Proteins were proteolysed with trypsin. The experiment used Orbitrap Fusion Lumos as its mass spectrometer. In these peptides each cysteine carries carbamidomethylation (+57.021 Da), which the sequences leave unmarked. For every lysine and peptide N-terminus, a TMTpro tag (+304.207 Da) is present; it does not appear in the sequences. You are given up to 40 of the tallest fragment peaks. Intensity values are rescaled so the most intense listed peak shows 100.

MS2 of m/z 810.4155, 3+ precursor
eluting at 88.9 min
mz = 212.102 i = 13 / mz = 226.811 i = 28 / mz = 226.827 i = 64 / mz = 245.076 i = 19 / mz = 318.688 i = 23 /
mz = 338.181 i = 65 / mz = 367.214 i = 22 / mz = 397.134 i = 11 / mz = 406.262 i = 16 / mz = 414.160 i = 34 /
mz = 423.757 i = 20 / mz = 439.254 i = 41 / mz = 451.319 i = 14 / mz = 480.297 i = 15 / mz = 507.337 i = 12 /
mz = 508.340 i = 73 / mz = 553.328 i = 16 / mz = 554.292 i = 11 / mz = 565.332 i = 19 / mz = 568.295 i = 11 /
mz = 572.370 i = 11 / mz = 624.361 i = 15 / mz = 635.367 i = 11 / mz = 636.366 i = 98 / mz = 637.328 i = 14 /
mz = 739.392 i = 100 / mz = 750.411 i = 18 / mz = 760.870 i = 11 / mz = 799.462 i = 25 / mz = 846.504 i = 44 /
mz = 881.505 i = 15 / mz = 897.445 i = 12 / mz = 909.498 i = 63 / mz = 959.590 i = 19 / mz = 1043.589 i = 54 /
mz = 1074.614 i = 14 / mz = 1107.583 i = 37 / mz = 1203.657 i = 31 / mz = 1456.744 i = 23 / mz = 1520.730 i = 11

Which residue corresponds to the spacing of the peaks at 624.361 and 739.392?
A gap of 115.031 fits aspartate (D), residue mass 115.027.

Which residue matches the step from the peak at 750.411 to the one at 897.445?
Here the gap is 147.034, a match for methionine (M) with oxidation with its residue mass of 147.035.

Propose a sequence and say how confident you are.
TFADAVPNSDPLM[Oxidation]ILADYR
How sure: 0.99
Other candidates: none close

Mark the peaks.
mz,ion
338.181,y2
637.328,y5
750.411,y6
897.445,y7
1107.583,y9
554.292,y9(2+)
1520.730,y13
760.870,y13(2+)
406.262,b1
553.328,b2
624.361,b3
739.392,b4
909.498,b6
1043.589,y9-CH4SO
1456.744,y13-CH4SO
881.505,a6
414.160,internal-PNSD
Probable co-eluting peptide: M[Oxidation]IAPILDEIADEYQGK (3+, m/z 810.77): y1 451.319, y2 508.340, b2 565.332, b3 636.366, y4 799.462, b5 846.504, b6 959.590, b7 1074.614, b8 1203.657